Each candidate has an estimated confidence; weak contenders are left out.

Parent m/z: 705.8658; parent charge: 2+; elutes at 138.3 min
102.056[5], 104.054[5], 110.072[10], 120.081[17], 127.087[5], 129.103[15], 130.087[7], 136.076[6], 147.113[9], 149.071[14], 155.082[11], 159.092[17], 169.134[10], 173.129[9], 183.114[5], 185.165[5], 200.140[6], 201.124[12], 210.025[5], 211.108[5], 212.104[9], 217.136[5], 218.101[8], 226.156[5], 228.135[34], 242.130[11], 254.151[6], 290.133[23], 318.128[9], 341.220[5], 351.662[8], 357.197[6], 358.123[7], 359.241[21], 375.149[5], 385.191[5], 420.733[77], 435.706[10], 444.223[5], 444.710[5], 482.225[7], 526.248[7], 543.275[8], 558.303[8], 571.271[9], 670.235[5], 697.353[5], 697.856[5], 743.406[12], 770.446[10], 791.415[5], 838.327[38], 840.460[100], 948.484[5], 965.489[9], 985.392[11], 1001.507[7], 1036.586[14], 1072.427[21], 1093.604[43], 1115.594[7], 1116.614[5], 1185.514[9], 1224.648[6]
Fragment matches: 104.05 = immonium M; 127.09 = int(GP-CO); 155.08 = int(GP); 159.09 = immonium W; 254.15 = int(GPV); 290.13 = a2; 318.13 = b2; 359.24 = y3; 375.15 = b3; 385.19 = int(MGPV); 420.73 = y8^2+; 482.23 = int(PPTAN[+0.9840]); 543.28 = a5; 571.27 = b5; 697.35 = precursor-NH3^2+; 697.86 = precursor-NH3^2+ isotope; 743.41 = y7; 840.46 = y8; 1036.59 = y10; 1093.60 = y11; 1224.65 = y12
Top hit: WMGPVPPTAN[+0.9840]ARL
Reliability: 95%
Elemental formula: C64H99N17O17S | Intensity explained: 49% | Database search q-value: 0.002 | Protein: Glutathione S-transferase kappa 1 (Gstk1, Q9DCM2) | Position in protein: 214-226 | Taxon: Mus musculus | Measured neutral mass: 1409.717 Da | Order not shown by the fragments: P4-V5, P7-N10, A11-L13

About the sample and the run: Derived from Mus musculus. Recorded for this sample: material: primary hepatocytes; genotype: liver-specific Cluh knockout. The sample was digested using trypsin. Acquired on Q Exactive with HCD.